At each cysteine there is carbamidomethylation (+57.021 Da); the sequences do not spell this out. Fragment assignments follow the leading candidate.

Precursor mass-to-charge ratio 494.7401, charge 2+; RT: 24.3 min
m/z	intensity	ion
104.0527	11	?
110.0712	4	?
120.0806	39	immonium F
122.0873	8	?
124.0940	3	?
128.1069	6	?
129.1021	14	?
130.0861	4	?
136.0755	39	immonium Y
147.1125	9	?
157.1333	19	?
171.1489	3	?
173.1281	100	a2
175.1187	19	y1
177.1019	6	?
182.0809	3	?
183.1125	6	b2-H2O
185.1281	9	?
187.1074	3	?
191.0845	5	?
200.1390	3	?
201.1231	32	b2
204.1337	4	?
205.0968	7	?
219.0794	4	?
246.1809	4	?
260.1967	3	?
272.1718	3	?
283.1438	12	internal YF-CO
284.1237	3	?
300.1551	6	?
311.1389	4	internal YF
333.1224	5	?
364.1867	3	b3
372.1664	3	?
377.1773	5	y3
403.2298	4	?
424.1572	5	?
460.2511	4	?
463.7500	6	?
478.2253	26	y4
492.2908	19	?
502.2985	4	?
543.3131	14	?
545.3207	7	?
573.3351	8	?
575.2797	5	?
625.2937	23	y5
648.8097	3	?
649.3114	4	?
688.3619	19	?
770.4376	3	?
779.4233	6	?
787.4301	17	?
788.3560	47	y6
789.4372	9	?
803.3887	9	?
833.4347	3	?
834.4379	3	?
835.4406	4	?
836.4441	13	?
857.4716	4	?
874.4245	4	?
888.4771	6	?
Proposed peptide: SIYFTSDR 0.99
Modified residues: none
Intensity explained: 51%
Backbone bonds with an ion: 5 of 7
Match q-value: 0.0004
Observed mass: 987.466 Da
Residues whose order the peaks leave open: S1-I2, S6-D7
Another precursor seems to contribute: VTVDGEIVR (2+), giving 573.3351: y5 | 688.3619: y6 | 787.4301: y7 | 888.4771: y8

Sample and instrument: The protease here was trypsin. The instrument in this experiment was Orbitrap Fusion; ions were fragmented by HCD.